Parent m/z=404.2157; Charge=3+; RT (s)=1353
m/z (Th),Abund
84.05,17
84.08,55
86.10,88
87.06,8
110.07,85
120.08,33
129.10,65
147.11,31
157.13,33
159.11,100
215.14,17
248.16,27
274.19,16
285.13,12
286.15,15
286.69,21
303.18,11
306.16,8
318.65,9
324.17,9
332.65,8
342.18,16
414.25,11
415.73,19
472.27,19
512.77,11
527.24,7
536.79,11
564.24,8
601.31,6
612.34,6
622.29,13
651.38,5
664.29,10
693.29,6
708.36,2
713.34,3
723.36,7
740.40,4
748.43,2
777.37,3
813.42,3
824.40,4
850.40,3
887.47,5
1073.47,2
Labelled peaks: [(147.11, "y1 +K"), (248.16, "y2 +T"), (612.34, "y5 +NHI"), (740.40, "y6 +Q"), (887.47, "y7 +F"), (512.77, "y8²⁺ +H"), (342.18, "y8³⁺"), (324.17, "b3 +SVH"), (713.34, "b6 +FQN"), (850.40, "b7 +H"), (129.10, "y1-H2O"), (306.16, "b3-H2O"), (159.11, "a2"), (215.14, "int IT"), (285.13, "int HF"), (527.24, "int HFQN"), (84.05, "imm. Q-NH3"), (84.08, "imm. K-NH3"), (86.10, "imm. L/I"), (87.06, "imm. N"), (110.07, "imm. H"), (120.08, "imm. F")]
ID: SVHFQNHITK, secure
Modified residues: none; Calculated mass: 1209.6255 Da; Error: -0.2 ppm; Explained intensity: 72%; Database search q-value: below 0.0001; Species: Mus musculus; Precursor neutral mass: 1209.625 Da

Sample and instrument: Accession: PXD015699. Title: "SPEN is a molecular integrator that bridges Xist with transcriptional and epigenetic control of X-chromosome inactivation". The sample originates from Mus musculus. Recorded for this sample: material: nuclear extract; extract: GFP-trap immunoprecipitate. Proteolytic enzyme: trypsin. Instrument = Q Exactive HF-X; fragmentation = HCD.